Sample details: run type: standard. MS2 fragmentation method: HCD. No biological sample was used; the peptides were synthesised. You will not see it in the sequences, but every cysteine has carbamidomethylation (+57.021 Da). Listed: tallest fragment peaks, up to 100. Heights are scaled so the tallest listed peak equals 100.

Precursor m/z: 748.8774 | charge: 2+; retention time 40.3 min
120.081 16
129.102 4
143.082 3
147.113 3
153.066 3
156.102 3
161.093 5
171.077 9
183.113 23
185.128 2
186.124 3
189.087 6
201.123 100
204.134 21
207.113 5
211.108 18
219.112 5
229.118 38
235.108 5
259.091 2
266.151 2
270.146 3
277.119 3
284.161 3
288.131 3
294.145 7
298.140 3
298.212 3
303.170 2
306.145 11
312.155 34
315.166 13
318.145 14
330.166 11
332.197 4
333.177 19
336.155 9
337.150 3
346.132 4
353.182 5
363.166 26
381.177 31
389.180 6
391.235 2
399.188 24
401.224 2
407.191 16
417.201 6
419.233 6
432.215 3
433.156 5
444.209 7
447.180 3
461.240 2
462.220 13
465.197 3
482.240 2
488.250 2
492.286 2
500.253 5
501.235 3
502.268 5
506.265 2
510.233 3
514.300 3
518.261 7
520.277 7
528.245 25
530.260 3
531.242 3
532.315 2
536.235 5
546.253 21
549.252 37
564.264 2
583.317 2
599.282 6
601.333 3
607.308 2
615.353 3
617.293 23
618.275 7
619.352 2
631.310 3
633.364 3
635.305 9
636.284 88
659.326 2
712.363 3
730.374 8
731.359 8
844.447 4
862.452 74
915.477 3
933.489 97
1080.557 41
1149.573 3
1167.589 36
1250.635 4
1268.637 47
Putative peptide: EVTSFAILSSEEGK
Confidence in the match: 99%
PTMs: none; Chemical formula: C65H105N15O25; Theoretical neutral mass: 1495.7406 Da; Error: -0.2 ppm; Explained intensity: 79%; Bond coverage: 11 of 13; Observed mass: 1495.740 Da
Ion assignments:
- immonium F, 120.081
- y1-H2O+, 129.102
- y1+, 147.113
- internal-TS-CO, 161.093
- internal-TS-H2O, 171.077
- internal-AI, 185.128
- y2-H2O+, 186.124
- internal-TS, 189.087
- a2+, 201.123
- y2+, 204.134
- internal-SF-CO, 207.113
- b2-H2O+, 211.108
- internal-FA, 219.112
- b2+, 229.118
- internal-SF, 235.108
- internal-EE, 259.091
- internal-AIL, 298.212
- internal-SFA, 306.145
- b3-H2O+, 312.155
- y3-H2O+, 315.166
- internal-TSF-H2O, 318.145
- b3+, 330.166
- internal-FAI, 332.197
- y3+, 333.177
- internal-TSF, 336.155
- b4-H2O+, 399.188
- internal-TSFA, 407.191
- b4+, 417.201
- internal-SSEE, 433.156
- y4-H2O+, 444.209
- y4+, 462.220
- y5-H2O+, 531.242
- b5-H2O+, 546.253
- y5+, 549.252
- b5+, 564.264
- a6+, 607.308
- b6-H2O+, 617.293
- y6-H2O+, 618.275
- b6+, 635.305
- y6+, 636.284
- b7-H2O+, 730.374
- y7-H2O+, 731.359
- y8-H2O+, 844.447
- y8+, 862.452
- y9-H2O+, 915.477
- y9+, 933.489
- y10+, 1080.557
- y11-H2O+, 1149.573
- y11+, 1167.589
- y12-H2O+, 1250.635
- y12+, 1268.637